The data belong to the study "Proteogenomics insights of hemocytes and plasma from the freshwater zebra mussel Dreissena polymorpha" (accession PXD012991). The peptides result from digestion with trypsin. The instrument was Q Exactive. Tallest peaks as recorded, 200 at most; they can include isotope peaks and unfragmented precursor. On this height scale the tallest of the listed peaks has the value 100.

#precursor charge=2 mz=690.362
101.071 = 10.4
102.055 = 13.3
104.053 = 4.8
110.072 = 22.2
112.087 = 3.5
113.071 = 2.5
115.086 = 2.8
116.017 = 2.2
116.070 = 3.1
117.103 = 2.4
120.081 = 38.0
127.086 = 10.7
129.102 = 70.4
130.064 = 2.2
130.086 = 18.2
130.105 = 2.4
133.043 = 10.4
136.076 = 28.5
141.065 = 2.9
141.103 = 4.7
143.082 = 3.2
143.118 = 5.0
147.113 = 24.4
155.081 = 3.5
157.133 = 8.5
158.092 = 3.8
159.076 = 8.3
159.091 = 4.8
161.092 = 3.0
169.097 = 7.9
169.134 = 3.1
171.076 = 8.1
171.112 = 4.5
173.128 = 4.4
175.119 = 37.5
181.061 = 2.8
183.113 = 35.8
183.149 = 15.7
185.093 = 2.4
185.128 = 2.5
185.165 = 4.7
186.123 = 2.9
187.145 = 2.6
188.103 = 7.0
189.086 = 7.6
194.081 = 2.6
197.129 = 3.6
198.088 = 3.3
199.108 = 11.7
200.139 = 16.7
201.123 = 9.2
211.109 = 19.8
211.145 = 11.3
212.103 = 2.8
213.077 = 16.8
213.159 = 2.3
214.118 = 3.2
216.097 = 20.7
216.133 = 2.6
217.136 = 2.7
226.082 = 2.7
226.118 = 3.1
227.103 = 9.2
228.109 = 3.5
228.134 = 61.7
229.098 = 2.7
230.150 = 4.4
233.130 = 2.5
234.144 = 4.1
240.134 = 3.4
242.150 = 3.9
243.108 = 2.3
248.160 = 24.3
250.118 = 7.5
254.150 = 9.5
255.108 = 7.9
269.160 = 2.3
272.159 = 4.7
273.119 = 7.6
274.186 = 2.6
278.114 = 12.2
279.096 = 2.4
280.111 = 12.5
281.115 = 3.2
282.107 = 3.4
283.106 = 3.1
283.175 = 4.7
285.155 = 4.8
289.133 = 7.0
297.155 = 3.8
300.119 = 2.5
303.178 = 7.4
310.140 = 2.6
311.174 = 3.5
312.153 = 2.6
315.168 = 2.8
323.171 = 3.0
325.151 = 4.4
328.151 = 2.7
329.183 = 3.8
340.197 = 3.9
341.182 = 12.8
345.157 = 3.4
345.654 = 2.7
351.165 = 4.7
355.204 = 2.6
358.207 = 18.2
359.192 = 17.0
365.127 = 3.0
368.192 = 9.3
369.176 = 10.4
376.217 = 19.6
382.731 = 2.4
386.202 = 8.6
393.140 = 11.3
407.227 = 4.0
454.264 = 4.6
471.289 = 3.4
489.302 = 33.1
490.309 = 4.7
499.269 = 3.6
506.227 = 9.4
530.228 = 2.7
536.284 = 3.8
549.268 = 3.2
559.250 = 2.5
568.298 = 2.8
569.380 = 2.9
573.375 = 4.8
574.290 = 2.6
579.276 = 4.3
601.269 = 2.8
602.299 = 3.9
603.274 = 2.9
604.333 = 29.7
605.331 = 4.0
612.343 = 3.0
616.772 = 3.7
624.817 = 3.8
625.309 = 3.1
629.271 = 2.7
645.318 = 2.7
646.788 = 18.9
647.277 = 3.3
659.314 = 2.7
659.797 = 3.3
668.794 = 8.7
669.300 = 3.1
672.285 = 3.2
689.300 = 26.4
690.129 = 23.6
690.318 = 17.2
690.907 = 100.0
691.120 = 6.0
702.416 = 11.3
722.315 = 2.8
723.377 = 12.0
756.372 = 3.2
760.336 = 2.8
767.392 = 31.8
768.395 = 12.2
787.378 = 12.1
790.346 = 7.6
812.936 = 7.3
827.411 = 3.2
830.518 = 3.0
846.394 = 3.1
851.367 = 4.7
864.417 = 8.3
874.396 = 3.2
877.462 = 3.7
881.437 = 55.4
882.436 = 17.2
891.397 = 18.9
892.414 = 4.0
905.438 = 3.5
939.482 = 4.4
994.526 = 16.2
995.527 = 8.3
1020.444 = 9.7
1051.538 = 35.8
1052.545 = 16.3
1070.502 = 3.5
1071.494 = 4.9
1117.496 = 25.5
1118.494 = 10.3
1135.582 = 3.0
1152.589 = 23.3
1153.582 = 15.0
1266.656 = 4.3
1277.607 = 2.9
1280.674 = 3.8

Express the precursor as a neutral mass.
It comes to 1378.709 Da, via (m/z − 1.00728) × 2.

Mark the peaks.
m/z 147.113: y1 +K
m/z 248.160: y2 +T
m/z 376.217: y3 +Q
m/z 489.302: y4 +L
m/z 604.333: y5 +D
m/z 767.392: y6 +Y
m/z 881.437: y7 +N
m/z 994.526: y8 +L
m/z 1051.538: y9 +G
m/z 1152.589: y10 +T
m/z 228.134: b2 +LN
m/z 329.183: b3 +T
m/z 386.202: b4 +G
m/z 129.102: y1-18
m/z 130.086: y1-17
m/z 230.150: y2-18
m/z 358.207: y3-18
m/z 359.192: y3-17
m/z 471.289: y4-18
m/z 864.417: y7-17
m/z 624.817: y11-18^2
m/z 625.309: y11-17^2
m/z 211.109: b2-17
m/z 311.174: b3-18
m/z 312.153: b3-17
m/z 368.192: b4-18
m/z 369.176: b4-17
m/z 874.396: b8-17
m/z 200.139: a2
m/z 141.065: int. TG-18
m/z 143.118: int. GL-28
m/z 159.076: int. TG
m/z 171.112: int. GL
m/z 188.103: int. NT-28
m/z 198.088: int. NT-18
m/z 216.097: int. NT
m/z 242.150: int. LQ
m/z 250.118: int. NY-28
m/z 254.150: int. TGL-18
m/z 255.108: int. NTG-18
m/z 272.159: int. TGL
m/z 273.119: int. NTG
m/z 278.114: int. NY
m/z 279.096: int. YD
m/z 285.155: int. GLN
m/z 393.140: int. NYD
m/z 506.227: int. LNYD
m/z 101.071: Q immonium
m/z 136.076: Y immonium
m/z 130.105: y1-18 M+1
m/z 490.309: y4 M+1
m/z 605.331: y5 M+1
m/z 768.395: y6 M+1
m/z 882.436: y7 M+1
m/z 995.527: y8 M+1
m/z 1052.545: y9 M+1

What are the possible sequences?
{"LNTGLNYDLQTK": "99%"}

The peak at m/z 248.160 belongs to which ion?
Peak at m/z 248.160, assigned y2: the last 2 residues (TK), charge 1+.

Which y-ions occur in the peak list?
y1, y2, y3, y4, y5, y6, y7, y8, y9 and y10.

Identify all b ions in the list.
b2, b3 and b4.

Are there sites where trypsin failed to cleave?
No site was missed.